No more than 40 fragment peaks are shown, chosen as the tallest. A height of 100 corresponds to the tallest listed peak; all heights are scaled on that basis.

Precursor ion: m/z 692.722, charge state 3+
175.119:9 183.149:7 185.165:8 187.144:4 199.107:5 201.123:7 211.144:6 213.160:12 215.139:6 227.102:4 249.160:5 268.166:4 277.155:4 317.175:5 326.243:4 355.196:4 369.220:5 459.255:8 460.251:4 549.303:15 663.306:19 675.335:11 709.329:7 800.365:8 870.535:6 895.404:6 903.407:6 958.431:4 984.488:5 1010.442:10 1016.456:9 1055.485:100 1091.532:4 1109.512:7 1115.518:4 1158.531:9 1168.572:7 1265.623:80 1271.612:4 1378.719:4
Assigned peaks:
- 175.119: y1 +R
- 663.306: y5
- 800.365: y6 +H
- 958.431: y8 +SA
- 1055.485: y9 +P
- 1168.572: y10 +L
- 1265.623: y11 +P
- 1378.719: y12 +I
- 213.160: b2 +VL
- 326.243: b3 +L
- 185.165: a2
- 183.149: IP-CO internal
- 187.144: TL-CO internal
- 199.107: PE-CO internal
- 201.123: LS internal
- 211.144: IP internal
- 215.139: TL internal
- 227.102: PE internal
Ranking:
#1 VLLATLSIPLPSAHPEFDR (0.99)
Molecular formula: C96H154N24O27; Calculated monoisotopic mass: 2075.1415 Da; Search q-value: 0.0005; Observed mass: 2075.144 Da; Order not fixed by the main ion series: V1-L2, A4-S7, S12-A13, P15-D18

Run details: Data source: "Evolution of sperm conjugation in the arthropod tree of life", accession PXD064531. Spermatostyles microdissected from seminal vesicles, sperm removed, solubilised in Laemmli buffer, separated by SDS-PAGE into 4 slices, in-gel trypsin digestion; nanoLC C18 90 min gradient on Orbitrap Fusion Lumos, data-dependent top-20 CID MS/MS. Experimental condition: organism: Cuerna striata; material: spermatostyles (pooled from several males); extract: SDS-PAGE gel slice, in-gel tryptic digest; fraction: gel slice 2. Digestion was done with trypsin. MS/MS acquired on Orbitrap Fusion Lumos.